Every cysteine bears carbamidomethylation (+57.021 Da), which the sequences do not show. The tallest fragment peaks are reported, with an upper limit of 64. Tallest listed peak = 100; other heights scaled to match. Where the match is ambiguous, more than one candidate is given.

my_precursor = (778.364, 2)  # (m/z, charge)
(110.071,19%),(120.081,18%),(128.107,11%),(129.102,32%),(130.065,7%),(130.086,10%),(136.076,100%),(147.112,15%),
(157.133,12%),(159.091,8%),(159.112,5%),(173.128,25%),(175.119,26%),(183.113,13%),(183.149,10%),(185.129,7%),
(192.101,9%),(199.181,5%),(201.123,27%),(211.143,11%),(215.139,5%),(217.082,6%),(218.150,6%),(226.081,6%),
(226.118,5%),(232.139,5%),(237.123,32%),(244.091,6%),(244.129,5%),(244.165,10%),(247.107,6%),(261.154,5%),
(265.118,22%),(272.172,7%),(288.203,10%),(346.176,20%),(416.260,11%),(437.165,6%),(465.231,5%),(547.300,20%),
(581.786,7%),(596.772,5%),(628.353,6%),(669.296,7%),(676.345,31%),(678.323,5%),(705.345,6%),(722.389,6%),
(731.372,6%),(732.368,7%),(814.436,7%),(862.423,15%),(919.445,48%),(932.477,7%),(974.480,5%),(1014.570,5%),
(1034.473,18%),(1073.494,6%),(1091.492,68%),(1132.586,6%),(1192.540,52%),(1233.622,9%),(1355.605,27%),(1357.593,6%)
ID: VTYTGDGWEMQLR
Posterior probability: 0.99
Molecular formula: C68H102N18O22S; Cleavages seen: 11 of 12; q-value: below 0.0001; Neutral mass: 1554.713 Da; Residues the ladder does not order: V1-T2
Labelled peaks:
y1: 175.119
y2: 288.203
y3: 416.260
y4: 547.300
y5: 676.345
y6: 862.423
y7: 919.445
y8: 1034.473
y9: 1091.492
y10: 1192.540
y10++: 596.772
y11: 1355.605
b2: 201.123
b4: 465.231
y11-H2O++: 669.296
b2-H2O: 183.113
b3-H2O: 346.176
a2: 173.128
int(TY-CO): 237.123
int(TY-H2O): 247.107
int(TY): 265.118
int(YTGD): 437.165
immonium Y: 136.076
immonium W: 159.091

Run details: The material is from Nasonia vitripennis. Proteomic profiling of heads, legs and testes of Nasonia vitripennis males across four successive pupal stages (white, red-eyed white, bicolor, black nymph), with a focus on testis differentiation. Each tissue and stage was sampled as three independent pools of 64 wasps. Protein cleavage by trypsin. Mass spectrometer: Q Exactive HF.